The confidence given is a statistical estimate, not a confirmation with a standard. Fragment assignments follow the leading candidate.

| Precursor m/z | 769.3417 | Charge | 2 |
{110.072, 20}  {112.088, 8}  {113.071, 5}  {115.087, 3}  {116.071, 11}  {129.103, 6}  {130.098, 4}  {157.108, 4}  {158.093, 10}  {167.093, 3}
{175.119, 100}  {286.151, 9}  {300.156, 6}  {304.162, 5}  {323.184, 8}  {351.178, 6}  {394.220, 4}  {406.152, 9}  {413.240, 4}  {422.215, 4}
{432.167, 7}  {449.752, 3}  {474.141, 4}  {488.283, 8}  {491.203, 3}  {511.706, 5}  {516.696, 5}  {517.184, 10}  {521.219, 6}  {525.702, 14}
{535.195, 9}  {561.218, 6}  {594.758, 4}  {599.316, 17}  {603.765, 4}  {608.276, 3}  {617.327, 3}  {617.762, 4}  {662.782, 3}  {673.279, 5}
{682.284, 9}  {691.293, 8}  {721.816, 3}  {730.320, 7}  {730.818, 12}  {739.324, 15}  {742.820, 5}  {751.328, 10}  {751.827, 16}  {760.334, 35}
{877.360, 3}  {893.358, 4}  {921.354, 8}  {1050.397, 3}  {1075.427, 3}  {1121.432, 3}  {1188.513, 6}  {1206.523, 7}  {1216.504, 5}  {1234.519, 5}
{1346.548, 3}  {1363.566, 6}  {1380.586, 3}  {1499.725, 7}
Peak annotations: y1 at 175.119 | parent-H2O++ at 760.334 | immonium H at 110.072 | y5-H2O at 599.316 | b11++ at 525.702 | y1-NH3 at 158.093 | b14++ at 682.284 | y2-H2O at 286.151 | y4 at 488.283 | immonium R-NH3 at 112.088 | y13++ at 691.293 | b10 at 921.354 | a4 at 323.184 | a13 at 1206.523 | b14 at 1363.566 | a2 at 129.103 | b4 at 351.178 | b12++ at 561.218 | y9-H2O++ at 521.219 | b14-H2O++ at 673.279 | b13 at 1234.519 | y2 at 304.162 | b13-H2O at 1216.504 | b11-H2O++ at 516.696 | a10 at 893.358 | a5 at 394.220 | b5 at 422.215 | y1-H2O at 157.108 | b13++ at 617.762 | y12++ at 662.782 | b12 at 1121.432 | y5 at 617.327 | b11 at 1050.397
Candidate sequences:
1. VGGHAGEFGAEALER, carrying a calcium ion in place of two protons (+37.947 Da) at an undetermined site - fairly confident
Observed mass: 1536.669 Da

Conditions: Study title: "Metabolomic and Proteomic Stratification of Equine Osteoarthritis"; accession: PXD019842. Sample: Equus caballus. The sample: material: synovial fluid; extract: native (no depletion). The peptides come from proteins digested with trypsin. Analysis was carried out on Q Exactive.